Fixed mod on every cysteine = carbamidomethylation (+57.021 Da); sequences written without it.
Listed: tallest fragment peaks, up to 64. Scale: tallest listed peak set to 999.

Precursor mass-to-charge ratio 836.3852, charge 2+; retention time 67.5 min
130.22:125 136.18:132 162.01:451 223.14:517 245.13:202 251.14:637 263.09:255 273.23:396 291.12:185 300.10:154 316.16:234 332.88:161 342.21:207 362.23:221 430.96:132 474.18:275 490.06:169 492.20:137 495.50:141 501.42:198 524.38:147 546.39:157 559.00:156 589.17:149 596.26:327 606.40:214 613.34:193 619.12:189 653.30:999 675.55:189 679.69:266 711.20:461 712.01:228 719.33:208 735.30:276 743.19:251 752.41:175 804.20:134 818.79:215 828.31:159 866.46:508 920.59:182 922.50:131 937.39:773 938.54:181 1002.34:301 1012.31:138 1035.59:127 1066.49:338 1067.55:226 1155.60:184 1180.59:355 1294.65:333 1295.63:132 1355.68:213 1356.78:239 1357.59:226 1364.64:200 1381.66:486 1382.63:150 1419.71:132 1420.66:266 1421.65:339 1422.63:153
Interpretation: (ac)-FTSNNEANVGSFNTK
Certainty: 0.80
Annotation: 362.23 = y3, 596.26 = y5, 653.30 = y6, 752.41 = y7, 866.46 = y8, 937.39 = y9, 1066.49 = y10, 1180.59 = y11, 1294.65 = y12, 1381.66 = y13, 291.12 = b2, 492.20 = b4, 606.40 = b5, 735.30 = b6, 1364.64 = y13-NH3, 474.18 = b4-H2O, 589.17 = b5-NH3, 162.01 = a1, 263.09 = a2, 938.54 = y9 M+1, 1067.55 = y10 M+1, 1295.63 = y12 M+1, 1382.63 = y13 M+1

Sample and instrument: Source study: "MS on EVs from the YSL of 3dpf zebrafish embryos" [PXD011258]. The biological source of the sample is Danio rerio. Experimental condition: material: extracellular vesicles. Enzyme: trypsin. Note that the data were acquired on LTQ Orbitrap with HCD fragmentation. Expect fragment mass errors of up to 0.5 m/z.